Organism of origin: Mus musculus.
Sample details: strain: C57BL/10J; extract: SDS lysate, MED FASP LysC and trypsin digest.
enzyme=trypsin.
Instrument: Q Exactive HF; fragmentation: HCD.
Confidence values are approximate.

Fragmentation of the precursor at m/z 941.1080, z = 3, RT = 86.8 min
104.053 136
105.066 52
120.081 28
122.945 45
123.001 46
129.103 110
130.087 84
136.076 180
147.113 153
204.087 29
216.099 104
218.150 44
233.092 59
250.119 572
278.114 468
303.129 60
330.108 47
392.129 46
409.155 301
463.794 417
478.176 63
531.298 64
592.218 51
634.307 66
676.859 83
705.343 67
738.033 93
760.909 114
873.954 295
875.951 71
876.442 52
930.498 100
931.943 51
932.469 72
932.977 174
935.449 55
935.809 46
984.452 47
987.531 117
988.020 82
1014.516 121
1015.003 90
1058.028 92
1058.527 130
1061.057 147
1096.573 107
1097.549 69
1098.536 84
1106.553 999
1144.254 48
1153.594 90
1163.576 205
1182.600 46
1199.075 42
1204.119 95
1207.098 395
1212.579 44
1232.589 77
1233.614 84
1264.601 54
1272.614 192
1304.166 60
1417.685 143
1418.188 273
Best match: NYMSNPSYNYEIVNRASLACGPMVK 99%
Formula: C122H189N33O38S3 | Precursor mass error: -0.4 ppm | Cleavages seen: 12 of 24 | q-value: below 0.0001 | Organism: Mus musculus | Stretches of unproven order: N1-Y2, Y10-L18, G21-V24
Assigned peaks:
104.053 136 imm(M)
105.066 52 ?
120.081 28 ?
122.945 45 ?
123.001 46 ?
129.103 110 y1-H2O
130.087 84 y1-NH3
136.076 180 imm(Y)
147.113 153 y1
204.087 29 ?
216.099 104 ?
218.150 44 ?
233.092 59 ?
250.119 572 a2
278.114 468 b2
303.129 60 ?
330.108 47 ?
392.129 46 b3-NH3
409.155 301 b3
463.794 417 ?
478.176 63 b4-H2O
531.298 64 y5
592.218 51 b5-H2O
634.307 66 y6
676.859 83 ?
705.343 67 y7
738.033 93 ?
760.909 114 ?
873.954 295 ?
875.951 71 y16 2+
876.442 52 ?
930.498 100 ?
931.943 51 ?
932.469 72 ?
932.977 174 y17 2+
935.449 55 prec-NH3 3+
935.809 46 ?
984.452 47 ?
987.531 117 ?
988.020 82 ?
1014.516 121 y18 2+
1015.003 90 ?
1058.028 92 y19 2+
1058.527 130 y19 2+ isotope
1061.057 147 ?
1096.573 107 ?
1097.549 69 y20-H2O 2+
1098.536 84 ?
1106.553 999 y20 2+
1144.254 48 ?
1153.594 90 ?
1163.576 205 y21 2+
1182.600 46 ?
1199.075 42 ?
1204.119 95 ?
1207.098 395 y22 2+
1212.579 44 ?
1232.589 77 ?
1233.614 84 ?
1264.601 54 ?
1272.614 192 y23 2+
1304.166 60 ?
1417.685 143 ?
1418.188 273 ?